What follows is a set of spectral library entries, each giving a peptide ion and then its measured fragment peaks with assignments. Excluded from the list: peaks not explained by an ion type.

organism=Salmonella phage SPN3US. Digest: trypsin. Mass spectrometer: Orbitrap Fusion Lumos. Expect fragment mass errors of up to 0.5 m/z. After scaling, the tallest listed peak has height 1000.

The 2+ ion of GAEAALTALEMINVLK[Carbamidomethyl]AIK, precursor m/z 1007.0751
1500.71=316 y13
1399.66=303 y12
1328.72=348 y11
1215.58=410 y10
1086.66=435 y9
1069.58=276 y9-NH3
998.33=300 precursor-H2O^2
955.51=256 y8
843.29=208 y7+i
842.44=360 y7
728.45=247 y6
700.50=262 y12^2
685.28=235 b8
667.18=226 b8-H2O
629.31=457 y5
596.30=321 b7-H2O
516.34=417 y4
513.24=433 b6
401.22=183 b5+i
400.12=1000 b5
382.13=246 b5-H2O
372.20=320 a5
331.28=255 y3
329.20=680 b4
313.13=191 y3-H2O
311.07=389 b4-H2O
301.21=218 a4
258.13=625 b3
242.17=281 y2-H2O
240.17=216 b3-H2O
230.11=180 a3
147.12=231 y1
129.12=685 b2
Estimated confidence: 90%